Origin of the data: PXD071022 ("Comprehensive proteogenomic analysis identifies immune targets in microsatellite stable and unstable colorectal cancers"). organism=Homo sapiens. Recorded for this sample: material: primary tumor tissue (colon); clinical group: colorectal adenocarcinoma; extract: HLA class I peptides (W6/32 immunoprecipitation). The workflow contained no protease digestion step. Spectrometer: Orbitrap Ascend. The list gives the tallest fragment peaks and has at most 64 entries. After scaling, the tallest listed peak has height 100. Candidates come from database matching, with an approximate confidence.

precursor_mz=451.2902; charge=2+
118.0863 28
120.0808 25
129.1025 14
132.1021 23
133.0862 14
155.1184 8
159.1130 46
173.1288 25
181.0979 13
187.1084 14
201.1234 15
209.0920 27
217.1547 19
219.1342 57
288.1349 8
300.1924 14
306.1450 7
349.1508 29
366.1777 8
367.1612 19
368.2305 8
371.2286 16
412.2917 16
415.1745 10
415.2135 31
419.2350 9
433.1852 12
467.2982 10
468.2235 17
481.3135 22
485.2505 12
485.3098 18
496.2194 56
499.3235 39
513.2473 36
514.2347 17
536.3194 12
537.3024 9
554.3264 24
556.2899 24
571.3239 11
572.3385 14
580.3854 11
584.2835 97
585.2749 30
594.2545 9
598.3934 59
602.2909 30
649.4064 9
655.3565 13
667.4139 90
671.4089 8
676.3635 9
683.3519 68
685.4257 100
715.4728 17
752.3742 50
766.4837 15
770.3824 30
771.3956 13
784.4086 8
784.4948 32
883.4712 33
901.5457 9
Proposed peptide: SVKGLLSVV
Confidence in the match: 98%
Modifications: none
Bonds covered: 5 of 8
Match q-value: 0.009
Protein: Neurobeachin-like protein 2 (NBEAL2, Q6ZNJ1)
Protein's organism: Homo sapiens
Precursor neutral mass: 900.566 Da
Residues whose order the peaks leave open: S1-V2, K3-L5
Labelled peaks:
118.0863 28 y1
120.0808 25 none
129.1025 14 none
132.1021 23 none
133.0862 14 none
155.1184 8 none
159.1130 46 a2
173.1288 25 none
181.0979 13 none
187.1084 14 b2
201.1234 15 none
209.0920 27 none
217.1547 19 y2
219.1342 57 none
288.1349 8 none
300.1924 14 int LSV
306.1450 7 none
349.1508 29 none
366.1777 8 none
367.1612 19 none
368.2305 8 none
371.2286 16 int GLLS
412.2917 16 int KGLL
415.1745 10 none
415.2135 31 none
419.2350 9 none
433.1852 12 none
467.2982 10 b5-H2O
468.2235 17 none
481.3135 22 none
485.2505 12 none
485.3098 18 b5
496.2194 56 none
499.3235 39 none
513.2473 36 none
514.2347 17 none
536.3194 12 none
537.3024 9 none
554.3264 24 none
556.2899 24 none
571.3239 11 none
572.3385 14 none
580.3854 11 b6-H2O
584.2835 97 none
585.2749 30 none
594.2545 9 none
598.3934 59 b6
602.2909 30 none
649.4064 9 none
655.3565 13 none
667.4139 90 b7-H2O
671.4089 8 none
676.3635 9 none
683.3519 68 none
685.4257 100 b7
715.4728 17 y7
752.3742 50 none
766.4837 15 b8-H2O
770.3824 30 none
771.3956 13 none
784.4086 8 none
784.4948 32 b8
883.4712 33 none
901.5457 9 none